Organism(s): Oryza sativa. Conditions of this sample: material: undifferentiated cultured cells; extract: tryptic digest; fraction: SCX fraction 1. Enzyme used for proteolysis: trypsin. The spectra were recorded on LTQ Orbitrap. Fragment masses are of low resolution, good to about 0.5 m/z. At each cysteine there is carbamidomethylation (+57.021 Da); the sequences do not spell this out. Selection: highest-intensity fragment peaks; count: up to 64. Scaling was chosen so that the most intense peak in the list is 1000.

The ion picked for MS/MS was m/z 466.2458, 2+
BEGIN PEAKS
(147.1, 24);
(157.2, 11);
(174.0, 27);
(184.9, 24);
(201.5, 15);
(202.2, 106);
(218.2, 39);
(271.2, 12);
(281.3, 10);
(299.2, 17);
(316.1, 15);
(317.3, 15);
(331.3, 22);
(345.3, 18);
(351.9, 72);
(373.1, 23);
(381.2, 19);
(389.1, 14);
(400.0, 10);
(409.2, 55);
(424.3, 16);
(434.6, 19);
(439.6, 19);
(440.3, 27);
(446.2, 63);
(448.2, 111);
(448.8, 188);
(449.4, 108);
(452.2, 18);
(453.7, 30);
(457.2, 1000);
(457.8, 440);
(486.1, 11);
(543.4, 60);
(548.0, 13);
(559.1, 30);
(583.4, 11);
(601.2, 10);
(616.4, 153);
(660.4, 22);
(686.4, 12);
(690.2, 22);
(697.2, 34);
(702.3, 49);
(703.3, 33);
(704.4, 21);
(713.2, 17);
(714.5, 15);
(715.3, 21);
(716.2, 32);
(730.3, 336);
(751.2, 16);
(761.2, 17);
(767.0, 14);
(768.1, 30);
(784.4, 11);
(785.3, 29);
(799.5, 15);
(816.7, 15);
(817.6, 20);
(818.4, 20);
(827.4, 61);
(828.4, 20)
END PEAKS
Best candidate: NSNGLDIAK
Assignment confidence: confident, 99%
Competing matches: none found
Modifications: none | Molecular formula: C38H66N12O15 | Theoretical neutral mass: 930.4771 Da | Precursor mass error: -0.0 ppm | Intensity explained: 52% | Source protein: Glutamate dehydrogenase 1, mitochondrial (GDH1, Q852M0) | Location: 244-252 | Species: Oryza sativa | Measured neutral mass: 930.477 Da
Fragment ions: [(147.1, "y1"), (174.0, "a2"), (184.9, "b2-NH3"), (202.2, "b2"), (218.2, "y2"), (331.3, "y3"), (373.1, "b4"), (409.2, "y8 2+"), (446.2, "y4"), (457.2, "parent-H2O 2+"), (616.4, "y6"), (697.2, "b7-NH3"), (730.3, "y7"), (785.3, "b8"), (817.6, "y8")]